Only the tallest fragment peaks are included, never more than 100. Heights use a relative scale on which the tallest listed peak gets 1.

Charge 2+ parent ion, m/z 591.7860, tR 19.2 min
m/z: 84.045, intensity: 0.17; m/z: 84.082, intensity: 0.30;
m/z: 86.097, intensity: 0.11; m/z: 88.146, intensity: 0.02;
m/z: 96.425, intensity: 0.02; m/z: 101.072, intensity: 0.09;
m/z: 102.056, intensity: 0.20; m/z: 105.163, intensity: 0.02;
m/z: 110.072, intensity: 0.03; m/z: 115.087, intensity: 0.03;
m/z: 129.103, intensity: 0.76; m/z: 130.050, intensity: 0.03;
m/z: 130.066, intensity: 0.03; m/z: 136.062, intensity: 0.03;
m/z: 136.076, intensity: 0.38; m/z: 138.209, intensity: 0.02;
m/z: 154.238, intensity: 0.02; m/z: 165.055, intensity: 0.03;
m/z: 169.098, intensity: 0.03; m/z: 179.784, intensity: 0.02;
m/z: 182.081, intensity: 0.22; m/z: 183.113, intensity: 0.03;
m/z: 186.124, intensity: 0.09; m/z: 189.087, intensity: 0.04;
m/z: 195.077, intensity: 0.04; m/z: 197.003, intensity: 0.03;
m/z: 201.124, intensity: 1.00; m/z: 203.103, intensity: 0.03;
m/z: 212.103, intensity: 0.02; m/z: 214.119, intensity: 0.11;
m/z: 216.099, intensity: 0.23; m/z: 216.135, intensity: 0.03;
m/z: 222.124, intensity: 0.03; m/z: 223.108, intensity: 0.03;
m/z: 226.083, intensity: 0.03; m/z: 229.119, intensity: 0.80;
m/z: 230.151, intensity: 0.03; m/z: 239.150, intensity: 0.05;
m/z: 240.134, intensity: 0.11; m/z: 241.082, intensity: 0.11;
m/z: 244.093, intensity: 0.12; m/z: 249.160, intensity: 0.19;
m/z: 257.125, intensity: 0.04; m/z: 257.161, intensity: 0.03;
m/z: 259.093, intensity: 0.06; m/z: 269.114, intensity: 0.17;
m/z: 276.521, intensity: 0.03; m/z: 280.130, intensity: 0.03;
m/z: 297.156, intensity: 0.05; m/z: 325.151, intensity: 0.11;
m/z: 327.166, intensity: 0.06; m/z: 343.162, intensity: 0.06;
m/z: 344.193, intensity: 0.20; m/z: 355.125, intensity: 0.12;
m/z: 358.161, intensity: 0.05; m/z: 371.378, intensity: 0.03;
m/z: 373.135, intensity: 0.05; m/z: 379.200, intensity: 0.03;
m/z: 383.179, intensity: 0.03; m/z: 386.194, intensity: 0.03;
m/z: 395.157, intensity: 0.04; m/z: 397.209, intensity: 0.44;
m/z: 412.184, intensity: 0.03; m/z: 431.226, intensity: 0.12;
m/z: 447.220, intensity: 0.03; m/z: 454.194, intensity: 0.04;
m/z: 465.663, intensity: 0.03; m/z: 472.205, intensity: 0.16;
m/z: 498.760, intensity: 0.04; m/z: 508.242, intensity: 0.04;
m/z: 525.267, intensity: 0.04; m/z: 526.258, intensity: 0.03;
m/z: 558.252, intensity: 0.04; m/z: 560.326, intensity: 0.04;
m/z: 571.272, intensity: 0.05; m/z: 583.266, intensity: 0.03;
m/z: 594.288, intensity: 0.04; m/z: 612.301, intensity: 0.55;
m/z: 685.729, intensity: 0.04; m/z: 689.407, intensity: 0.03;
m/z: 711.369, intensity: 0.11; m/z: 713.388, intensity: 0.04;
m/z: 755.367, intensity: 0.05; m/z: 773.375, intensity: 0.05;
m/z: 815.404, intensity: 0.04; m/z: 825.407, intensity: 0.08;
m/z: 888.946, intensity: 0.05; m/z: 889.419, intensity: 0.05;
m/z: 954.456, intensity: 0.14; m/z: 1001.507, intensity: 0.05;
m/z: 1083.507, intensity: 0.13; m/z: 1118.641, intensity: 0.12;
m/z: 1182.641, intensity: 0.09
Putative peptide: VEENVSQKSY (very high)
Chemical formula: C50H79N13O20 | Error: +0.9 ppm | Share of listed intensity explained: 69% | Bond coverage: 9 of 9 | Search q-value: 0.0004 | Source protein: Sodium/hydrogen exchanger 2 (SLC9A2, Q9UBY0) | Position in protein: 347-356 | Precursor neutral mass: 1181.557 Da
Peak identities: 182.08 (y(1)), 269.11 (y(2)), 397.21 (y(3)), 525.27 (y(4)), 612.30 (y(5)), 711.37 (y(6)), 825.41 (y(7)), 954.46 (y(8)), 1083.51 (y(9)), 229.12 (b(2)), 358.16 (b(3)), 472.21 (b(4)), 571.27 (b(5)), 379.20 (y(3)-H2O), 508.24 (y(4)-NH3), 594.29 (y(5)-H2O), 454.19 (b(4)-H2O), 201.12 (a(2)), 186.12 (int. NV-CO), 214.12 (int. NV), 216.10 (int. SQ), 216.14 (int. KS), 226.08 (int. EN-H2O), 241.08 (int. EE-H2O), 244.09 (int. EN), 257.16 (int. QK), 259.09 (int. EE), 325.15 (int. ENV-H2O), 343.16 (int. ENV), 344.19 (int. SQK), 355.13 (int. EEN-H2O), 373.14 (int. EEN), 431.23 (int. SQKS), 84.05 (imm E-H2O), 84.08 (imm K-NH3), 101.07 (imm Q), 102.06 (imm E), 136.08 (imm Y)

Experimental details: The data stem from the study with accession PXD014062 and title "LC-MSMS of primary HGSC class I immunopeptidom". Sample organism: Homo sapiens. Recorded for this sample: material: ovarian tumor tissue; clinical group: high-grade serous ovarian carcinoma; extract: MHC class I immunoprecipitated peptides (W6/32). The analysis was done without digesting the sample with a protease. The instrument used was Q Exactive HF.